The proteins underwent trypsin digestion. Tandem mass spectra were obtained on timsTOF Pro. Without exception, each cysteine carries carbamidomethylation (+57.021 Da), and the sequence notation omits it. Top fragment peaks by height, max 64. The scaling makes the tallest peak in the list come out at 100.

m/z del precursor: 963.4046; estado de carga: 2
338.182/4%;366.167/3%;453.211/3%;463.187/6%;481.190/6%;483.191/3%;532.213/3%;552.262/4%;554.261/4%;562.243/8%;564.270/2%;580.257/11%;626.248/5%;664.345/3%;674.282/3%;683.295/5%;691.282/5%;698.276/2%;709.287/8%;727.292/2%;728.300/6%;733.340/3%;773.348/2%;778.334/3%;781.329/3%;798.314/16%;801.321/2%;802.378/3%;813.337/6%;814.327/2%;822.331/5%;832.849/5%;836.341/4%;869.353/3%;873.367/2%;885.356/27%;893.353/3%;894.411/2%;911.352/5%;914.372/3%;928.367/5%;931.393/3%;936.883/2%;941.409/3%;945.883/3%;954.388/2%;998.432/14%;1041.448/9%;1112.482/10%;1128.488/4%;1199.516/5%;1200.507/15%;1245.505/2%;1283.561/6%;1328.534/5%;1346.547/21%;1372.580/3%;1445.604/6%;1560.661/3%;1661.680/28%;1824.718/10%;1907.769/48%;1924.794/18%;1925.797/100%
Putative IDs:
1. TYTDVM[+15.9949]SNLSDETDYR	confident
Molecular formula: C79H120N20O34S | Cleavages seen: 13 of 15 | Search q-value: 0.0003 | Residues the ladder does not order: T1-Y2, Y15-R16
Peak annotations:
y2	338.182
b3	366.167
y3	453.211
b4-H2O	463.187
b4	481.190
a5	552.262
y4	554.261
b5-H2O	562.243
b5	580.257
y5	683.295
b6-H2O	709.287
b6	727.292
y6	798.314
b7	814.327
y14-H2O²⁺	822.331
y7	885.356
b8-NH3	911.352
b8	928.367
p-H2O²⁺	954.388
y8	998.432
b9	1041.448
y9	1112.482
b10	1128.488
y10	1199.516
y11-H2O	1328.534
y11	1346.547
b12	1372.580
y12	1445.604
y13	1560.661
y14	1661.680
p	1925.797